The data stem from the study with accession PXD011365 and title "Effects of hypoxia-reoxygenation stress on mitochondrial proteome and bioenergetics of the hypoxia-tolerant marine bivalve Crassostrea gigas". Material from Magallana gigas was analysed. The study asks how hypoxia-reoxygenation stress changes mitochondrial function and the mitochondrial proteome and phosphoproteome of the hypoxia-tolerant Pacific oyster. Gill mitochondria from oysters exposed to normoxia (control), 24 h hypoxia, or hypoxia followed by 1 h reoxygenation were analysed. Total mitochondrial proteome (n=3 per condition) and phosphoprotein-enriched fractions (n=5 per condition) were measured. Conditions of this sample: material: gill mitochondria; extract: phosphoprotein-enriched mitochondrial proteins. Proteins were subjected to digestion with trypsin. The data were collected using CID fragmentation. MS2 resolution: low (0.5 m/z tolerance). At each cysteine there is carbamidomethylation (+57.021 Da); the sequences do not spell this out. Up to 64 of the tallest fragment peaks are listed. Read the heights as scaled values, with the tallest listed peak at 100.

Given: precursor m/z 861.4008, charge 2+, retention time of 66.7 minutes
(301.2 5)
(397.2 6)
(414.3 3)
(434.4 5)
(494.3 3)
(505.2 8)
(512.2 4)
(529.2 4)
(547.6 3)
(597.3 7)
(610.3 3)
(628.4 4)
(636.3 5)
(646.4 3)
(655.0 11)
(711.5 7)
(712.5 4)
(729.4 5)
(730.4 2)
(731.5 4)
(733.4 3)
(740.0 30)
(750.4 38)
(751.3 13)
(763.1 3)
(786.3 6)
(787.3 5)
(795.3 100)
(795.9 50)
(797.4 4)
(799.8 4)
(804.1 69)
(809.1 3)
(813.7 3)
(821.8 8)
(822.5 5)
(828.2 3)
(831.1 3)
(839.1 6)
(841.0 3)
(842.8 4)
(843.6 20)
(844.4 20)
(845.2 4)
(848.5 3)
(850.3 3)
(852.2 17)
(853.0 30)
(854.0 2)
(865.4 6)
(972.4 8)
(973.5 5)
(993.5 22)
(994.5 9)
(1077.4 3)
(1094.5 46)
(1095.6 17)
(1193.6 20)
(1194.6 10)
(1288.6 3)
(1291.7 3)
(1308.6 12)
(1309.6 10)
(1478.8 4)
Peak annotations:
| m/z | ion |
|---|---|
| 505.2 | y4 |
| 636.3 | y5 +M |
| 750.4 | y6 +N |
| 865.4 | y7 +D |
| 993.5 | y8 +K |
| 1094.5 | y9 +T |
| 1193.6 | y10 +V |
| 597.3 | y10++ |
| 1308.6 | y11 +D |
| 655.0 | y11++ |
| 1478.8 | y13 +GL |
| 740.0 | y13++ |
| 804.1 | y14++ +Q |
| 301.2 | b3 +DQG |
| 414.3 | b4 +L |
| 529.2 | b5 +D |
| 628.4 | b6 +V |
| 729.4 | b7 +T |
| 972.4 | b9 +KD |
| 1288.6 | b12 +NMA |
| 733.4 | y6-NH3 |
| 1077.4 | y9-NH3 |
| 1291.7 | y11-NH3 |
| 397.2 | b4-NH3 |
| 512.2 | b5-NH3 |
| 610.3 | b6-H2O |
| 852.2 | parent-H2O++ |
| 730.4 | b7 isotope |
| 751.3 | y6 isotope |
| 973.5 | b9 isotope |
| 994.5 | y8 isotope |
| 1095.6 | y9 isotope |
| 1194.6 | y10 isotope |
| 1309.6 | y11 isotope |
Best hit: DQGLDVTKDNMAMQR
Estimated confidence: very strong
Modified residues: none
Formula: C68H116N22O26S2
Precursor mass error: -0.1 ppm
Share of listed intensity explained: 57%
Backbone bonds with an ion: 12 of 14
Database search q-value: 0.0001
Precursor neutral mass: 1720.787 Da